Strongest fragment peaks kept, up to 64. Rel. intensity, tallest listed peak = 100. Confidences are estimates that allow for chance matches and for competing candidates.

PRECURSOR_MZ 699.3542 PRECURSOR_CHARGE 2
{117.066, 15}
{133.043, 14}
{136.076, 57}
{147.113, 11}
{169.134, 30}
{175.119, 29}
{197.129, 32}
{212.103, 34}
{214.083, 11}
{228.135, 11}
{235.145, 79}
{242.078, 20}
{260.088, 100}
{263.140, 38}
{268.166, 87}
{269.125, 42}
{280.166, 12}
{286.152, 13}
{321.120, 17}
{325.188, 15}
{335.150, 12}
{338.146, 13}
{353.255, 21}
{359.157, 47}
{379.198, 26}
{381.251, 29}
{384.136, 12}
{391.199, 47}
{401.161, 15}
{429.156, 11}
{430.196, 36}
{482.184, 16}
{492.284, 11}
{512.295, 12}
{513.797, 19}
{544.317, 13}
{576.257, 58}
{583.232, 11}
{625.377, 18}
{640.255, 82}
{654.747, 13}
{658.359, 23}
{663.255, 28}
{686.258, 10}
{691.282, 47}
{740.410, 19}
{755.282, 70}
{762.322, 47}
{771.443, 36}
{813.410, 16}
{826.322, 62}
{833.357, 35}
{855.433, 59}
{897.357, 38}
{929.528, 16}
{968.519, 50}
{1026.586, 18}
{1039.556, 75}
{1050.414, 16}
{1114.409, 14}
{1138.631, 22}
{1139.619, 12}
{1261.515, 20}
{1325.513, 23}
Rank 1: (cam)-SDVAIDDISLHR
Assignment confidence: 40%
Also possible: SD(cam)VAIDDISLHR [30%]
Measured neutral mass: 1396.694 Da
What each peak is (best match): 117.066 (a1+), 175.119 (y1+), 242.078 (b2-H2O+), 260.088 (b2+), 359.157 (b3+), 430.196 (b4+), 512.295 (y4+), 625.377 (y5+), 740.410 (y6+), 855.433 (y7+), 968.519 (y8+), 1039.556 (y9+), 1138.631 (y10+)

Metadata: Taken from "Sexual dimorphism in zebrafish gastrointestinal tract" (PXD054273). The sample was taken from Danio rerio. The sample: material: gastrointestinal tract. Enzyme: trypsin. Spectra from Q Exactive HF, fragmentation method HCD.